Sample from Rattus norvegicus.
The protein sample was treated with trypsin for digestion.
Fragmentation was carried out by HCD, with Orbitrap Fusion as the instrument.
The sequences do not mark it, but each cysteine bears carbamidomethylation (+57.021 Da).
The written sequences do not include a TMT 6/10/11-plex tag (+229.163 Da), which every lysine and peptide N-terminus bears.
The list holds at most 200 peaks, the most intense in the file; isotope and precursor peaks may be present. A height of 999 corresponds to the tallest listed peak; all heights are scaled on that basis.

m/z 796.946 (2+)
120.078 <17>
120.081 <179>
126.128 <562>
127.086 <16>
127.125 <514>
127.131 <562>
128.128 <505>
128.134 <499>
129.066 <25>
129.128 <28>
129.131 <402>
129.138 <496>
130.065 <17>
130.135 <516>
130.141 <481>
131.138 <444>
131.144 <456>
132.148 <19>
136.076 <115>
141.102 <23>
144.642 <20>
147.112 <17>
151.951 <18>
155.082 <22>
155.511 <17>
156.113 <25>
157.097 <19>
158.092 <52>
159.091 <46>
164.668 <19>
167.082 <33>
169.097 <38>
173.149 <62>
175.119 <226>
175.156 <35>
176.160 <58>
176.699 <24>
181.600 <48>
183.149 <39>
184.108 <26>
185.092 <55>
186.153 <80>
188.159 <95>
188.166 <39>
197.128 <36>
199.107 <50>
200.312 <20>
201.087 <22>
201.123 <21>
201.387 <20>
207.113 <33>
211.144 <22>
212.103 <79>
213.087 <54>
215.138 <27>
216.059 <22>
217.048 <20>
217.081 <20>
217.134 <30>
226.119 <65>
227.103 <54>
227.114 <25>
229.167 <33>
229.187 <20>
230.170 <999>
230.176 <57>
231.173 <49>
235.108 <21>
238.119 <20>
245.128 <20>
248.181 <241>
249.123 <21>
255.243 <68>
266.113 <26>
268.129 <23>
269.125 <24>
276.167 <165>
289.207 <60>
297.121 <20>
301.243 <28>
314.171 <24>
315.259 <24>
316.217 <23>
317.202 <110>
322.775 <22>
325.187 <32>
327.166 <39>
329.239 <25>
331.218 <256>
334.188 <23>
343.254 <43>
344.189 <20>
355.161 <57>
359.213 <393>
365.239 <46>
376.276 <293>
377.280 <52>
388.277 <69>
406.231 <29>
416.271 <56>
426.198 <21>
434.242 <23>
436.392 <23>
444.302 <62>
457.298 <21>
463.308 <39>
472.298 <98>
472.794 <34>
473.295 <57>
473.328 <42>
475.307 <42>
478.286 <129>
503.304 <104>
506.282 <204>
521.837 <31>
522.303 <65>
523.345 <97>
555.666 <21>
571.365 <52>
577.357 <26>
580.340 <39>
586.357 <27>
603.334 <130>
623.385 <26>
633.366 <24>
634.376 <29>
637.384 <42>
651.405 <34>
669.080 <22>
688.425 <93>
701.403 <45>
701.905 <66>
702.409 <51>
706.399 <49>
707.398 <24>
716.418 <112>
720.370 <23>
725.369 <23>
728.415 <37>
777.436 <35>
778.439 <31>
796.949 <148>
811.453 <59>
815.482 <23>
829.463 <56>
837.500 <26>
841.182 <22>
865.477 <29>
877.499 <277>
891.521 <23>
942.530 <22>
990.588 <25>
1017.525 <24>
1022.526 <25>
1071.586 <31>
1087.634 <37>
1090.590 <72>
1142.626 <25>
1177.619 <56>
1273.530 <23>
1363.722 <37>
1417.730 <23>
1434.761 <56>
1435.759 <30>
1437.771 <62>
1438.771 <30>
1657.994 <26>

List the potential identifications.
SVSPQTLEAYIR
Match probability: 0.99

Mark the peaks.
175.119 → y1
522.303 → y4
865.477 → y7
1090.590 → y9
1177.619 → y10
317.202 → b1
416.271 → b2
503.304 → b3
728.415 → b5
829.463 → b6
1071.586 → b8
1142.626 → b9
158.092 → y1-17
434.242 → y3-17
811.453 → b6-18
289.207 → a1
388.277 → a2
475.307 → a3
796.949 → parent^2
136.076 → Y immonium
230.170 → intact tag
126.128 → reporter ion
127.125 → reporter ion
127.131 → reporter ion
128.128 → reporter ion
128.134 → reporter ion
129.128 → reporter ion
129.131 → reporter ion
129.138 → reporter ion
130.135 → reporter ion
130.141 → reporter ion
131.138 → reporter ion
131.144 → reporter ion
132.148 → reporter ion+i
231.173 → intact tag+i

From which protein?
Spastin (Spast, B2RYN7), residues 560 to 571.

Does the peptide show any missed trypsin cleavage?
There are none.